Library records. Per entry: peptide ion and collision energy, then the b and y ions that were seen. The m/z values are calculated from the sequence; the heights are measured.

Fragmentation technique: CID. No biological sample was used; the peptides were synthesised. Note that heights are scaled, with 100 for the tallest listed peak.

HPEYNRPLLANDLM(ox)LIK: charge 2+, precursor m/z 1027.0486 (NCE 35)
364.162 1 b3
373.281 2 y3
467.257 1 y8^2+
504.257 1 b8^2+
520.316 2 y4
527.225 1 b4
560.799 1 b9^2+
596.317 1 b10^2+
628.868 1 y11^2+
633.400 20 y5
641.268 1 b5
653.339 1 b11^2+
710.852 3 b12^2+
748.427 2 y6
763.940 1 y13^2+
767.394 5 b13^2+
797.369 8 b6
840.912 17 b14^2+
845.471 9 y14^2+
862.470 2 y7
897.454 38 b15^2+
909.993 42 y15^2+
933.507 5 y8
953.996 100 b16^2+
958.519 61 y16^2+
1007.506 3 b8
1046.591 1 y9
1120.590 5 b9
1159.676 1 y10
1191.627 3 b10
1256.728 6 y11
1305.670 4 b11
1412.829 1 y12
1420.697 33 b12
1526.872 1 y13
1533.781 5 b13
1680.816 1 b14
1689.936 7 y14
1793.900 1 b15
1818.978 4 y15
1906.984 1 b16
1916.031 1 y16

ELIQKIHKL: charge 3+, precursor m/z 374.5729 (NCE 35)
132.102 3 y1
199.132 1 y3^2+
243.134 3 b2
255.674 2 y4^2+
260.197 5 y2
306.689 1 b5^2+
319.721 27 y5^2+
356.218 4 b3
363.231 37 b6^2+
383.750 35 y6^2+
397.256 16 y3
431.761 6 b7^2+
440.292 54 y7^2+
484.277 1 b4
495.808 100 b8^2+
496.834 35 y8^2+
510.340 3 y4
612.372 1 b5
638.435 1 y5
725.456 1 b6
766.493 1 y6
862.515 1 b7

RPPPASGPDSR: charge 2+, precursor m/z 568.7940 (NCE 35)
175.119 1 y1
254.161 1 b2
262.151 63 y2
345.164 1 y7^2+
351.214 1 b3
380.709 1 b8^2+
438.222 2 b9^2+
442.217 3 y9^2+
474.231 3 y4
490.743 20 y10^2+
531.252 2 y5
606.336 1 b6
663.357 4 b7
786.374 5 y8
875.437 100 b9
883.427 3 y9
962.469 3 b10
980.480 17 y10

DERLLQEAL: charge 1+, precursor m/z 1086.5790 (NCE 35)
401.178 2 b3
460.240 1 y4
514.262 1 b4
573.324 1 y5
627.346 1 b5
686.408 1 y6
755.405 2 b6
842.509 16 y7
884.447 13 b7
955.484 5 b8
971.552 100 y8

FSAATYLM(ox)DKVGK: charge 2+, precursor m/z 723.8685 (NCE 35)
204.134 4 y2
235.108 5 b2
303.203 21 y3
306.145 11 b3
347.184 3 y6^2+
377.182 11 b4
431.298 52 y4
478.230 12 b5
485.257 8 y8^2+
535.781 13 y9^2+
546.325 24 y5
571.300 43 y10^2+
572.771 12 b10^2+
606.818 100 y11^2+
622.305 7 b11^2+
641.293 17 b6
650.334 48 y12^2+
693.360 62 y6
754.377 7 b7
806.444 77 y7
901.412 7 b8
969.507 93 y8
1016.439 41 b9
1070.555 97 y9
1141.592 19 y10
1144.534 21 b10
1212.629 10 y11
1243.603 53 b11
1299.661 7 y12
1300.624 29 b12

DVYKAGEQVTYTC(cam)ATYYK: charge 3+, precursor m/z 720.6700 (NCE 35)
215.103 5 b2
237.123 2 y3^2+
289.153 1 b5^2+
310.176 25 y2
317.663 2 b6^2+
378.166 8 b3
382.185 2 b7^2+
403.181 9 y6^2+
446.214 16 b8^2+
453.705 9 y7^2+
473.239 72 y3
495.748 17 b9^2+
506.261 13 b4
535.237 22 y8^2+
546.272 100 b10^2+
574.287 42 y4
577.298 28 b5
585.760 25 y9^2+
627.804 10 b11^2+
634.320 6 b6
635.295 8 y10^2+
645.324 29 y5
678.328 78 b12^2+
758.343 8 b13^2+
763.362 7 b7
793.861 36 b14^2+
805.355 57 y6
827.875 3 y14^2+
844.385 65 b15^2+
891.421 38 b8
906.403 77 y7
925.917 40 b16^2+
973.454 41 y16^2+
990.489 33 b9
1007.449 48 b17^2+
1069.466 48 y8
1091.537 17 b10
1170.514 35 y9
1254.600 6 b11
1269.582 3 y10
1355.648 3 b12

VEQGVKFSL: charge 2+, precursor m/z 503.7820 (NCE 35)
219.134 14 y2
229.118 63 b2
297.186 1 y5^2+
321.184 1 b6^2+
357.177 33 b3
366.202 16 y3
389.727 73 y7^2+
394.719 1 b7^2+
414.198 10 b4
438.235 13 b8^2+
454.248 15 y8^2+
494.297 100 y4
513.267 26 b5
593.366 14 y5
641.362 13 b6
650.387 96 y6
778.446 98 y7
788.430 22 b7
875.462 31 b8
907.488 6 y8

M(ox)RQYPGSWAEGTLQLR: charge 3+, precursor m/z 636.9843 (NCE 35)
208.634 1 y3^2+
216.605 1 b3^2+
265.176 1 y4^2+
288.203 14 y2
298.136 1 b4^2+
304.144 1 b2
344.211 2 y6^2+
346.663 1 b5^2+
375.174 2 b6^2+
408.732 3 y7^2+
416.262 25 y3
418.690 3 b7^2+
432.202 2 b3
444.251 9 y8^2+
511.729 23 b8^2+
529.346 19 y4
537.291 7 y9^2+
547.248 79 b9^2+
580.807 12 y10^2+
595.266 16 b4
609.317 45 y11^2+
611.769 100 b10^2+
630.393 25 y5
640.280 1 b11^2+
657.844 10 y12^2+
687.415 39 y6
690.804 28 b12^2+
692.318 8 b5
739.375 8 y13^2+
747.346 21 b13^2+
749.340 4 b6
803.405 11 y14^2+
811.375 36 b14^2+
816.457 32 y7
836.372 11 b7
867.917 26 b15^2+
887.495 11 y8
1022.451 5 b8
1073.574 2 y9
1093.488 4 b9
1160.606 1 y10
1217.627 1 y11
1222.531 1 b10
1279.552 1 b11

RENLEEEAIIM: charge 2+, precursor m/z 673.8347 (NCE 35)
263.142 17 y2
286.151 1 b2
376.226 2 y3
386.185 1 b6^2+
400.194 1 b3
447.264 1 y4
450.707 1 b7^2+
486.225 15 b8^2+
513.278 1 b4
542.767 84 b9^2+
576.306 3 y5
599.309 100 b10^2+
642.321 6 b5
705.349 1 y6
771.363 1 b6
834.391 1 y7
900.406 2 b7
947.475 1 y8
971.443 14 b8
1084.527 52 b9
1190.561 1 y10
1197.611 2 b10

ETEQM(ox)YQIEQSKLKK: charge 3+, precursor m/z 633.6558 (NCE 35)
231.098 1 b2
275.208 2 y2
302.213 4 y5^2+
360.140 1 b3
366.242 6 y6^2+
388.292 3 y3
430.764 23 y7^2+
487.306 35 y8^2+
488.199 7 b4
516.387 2 y4
551.335 89 y9^2+
603.419 7 y5
632.867 10 y10^2+
706.384 100 y11^2+
731.477 4 y6
756.338 2 b12^2+
770.414 71 y12^2+
834.935 39 y13^2+
860.520 3 y7
876.927 11 b14^2+
885.459 3 y14^2+
926.356 1 b7
973.604 5 y8
1039.440 1 b8
1101.663 1 y9
1168.483 1 b9
1264.726 1 y10

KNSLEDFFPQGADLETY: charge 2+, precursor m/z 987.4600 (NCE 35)
283.129 3 y2
330.177 2 b3
412.171 7 y3
443.261 4 b4
491.237 3 b8^2+
525.255 5 y4
572.304 15 b5
603.793 2 b10^2+
632.304 2 b11^2+
640.282 6 y5
687.331 25 b6
711.320 32 y6
725.336 10 b13^2+
768.341 18 y7
834.399 72 b7
846.399 48 b15^2+
896.400 12 y8
896.923 100 b16^2+
981.468 12 b8
993.452 32 y9
1078.520 7 b9
1140.521 61 y10
1206.579 34 b10
1263.600 8 b11
1287.589 10 y11
1334.638 26 b12
1402.616 10 y12
1449.664 15 b13
1531.659 5 y13
1562.749 22 b14
1644.743 1 y14
1691.791 13 b15
1731.775 3 y15
1845.818 1 y16